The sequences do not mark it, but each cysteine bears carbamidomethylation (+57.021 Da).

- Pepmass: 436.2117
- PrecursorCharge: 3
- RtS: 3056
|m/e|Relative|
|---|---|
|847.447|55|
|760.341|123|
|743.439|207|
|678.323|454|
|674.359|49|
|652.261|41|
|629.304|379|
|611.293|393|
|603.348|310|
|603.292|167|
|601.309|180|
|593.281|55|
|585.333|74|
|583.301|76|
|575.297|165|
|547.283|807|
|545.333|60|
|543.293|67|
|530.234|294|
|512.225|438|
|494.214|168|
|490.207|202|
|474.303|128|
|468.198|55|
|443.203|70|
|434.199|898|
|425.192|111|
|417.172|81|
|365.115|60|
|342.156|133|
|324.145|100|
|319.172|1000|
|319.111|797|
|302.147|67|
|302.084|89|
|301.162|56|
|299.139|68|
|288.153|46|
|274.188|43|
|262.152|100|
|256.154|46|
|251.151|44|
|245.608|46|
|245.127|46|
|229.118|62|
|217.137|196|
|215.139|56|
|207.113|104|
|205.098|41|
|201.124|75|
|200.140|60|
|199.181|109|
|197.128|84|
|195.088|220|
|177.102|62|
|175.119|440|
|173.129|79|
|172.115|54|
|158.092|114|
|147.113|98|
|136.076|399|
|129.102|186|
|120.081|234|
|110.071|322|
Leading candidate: HGFTSVMIDGSR
Posterior probability: 99%
Modified residues: none; Mass error: -0.2 ppm; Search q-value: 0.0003
Interpreted peaks: imm. H = 110.071 | imm. F = 120.081 | y1-NH3 = 158.092 | y1 = 175.119 | internal-GF-CO = 177.102 | b2 = 195.088 | internal-ID-CO = 201.124 | internal-GF = 205.098 | internal-ID = 229.118 | y2-NH3 = 245.127 | y2 = 262.152 | internal-TSV = 288.153 | y3-H2O = 301.162 | y3-NH3 = 302.147 | y3 = 319.172 | b3-H2O = 324.145 | b3 = 342.156 | y4-NH3 = 417.172 | b4-H2O = 425.192 | y4 = 434.199 | b4 = 443.203 | b5-H2O = 512.225 | b5 = 530.234 | y5 = 547.283 | a6 = 601.309 | b6-H2O = 611.293 | b6 = 629.304 | y6 = 678.323 | b7 = 760.341

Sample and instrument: The peptides come from proteins digested with trypsin. How were the spectra acquired? On Orbitrap Exploris 480, using HCD.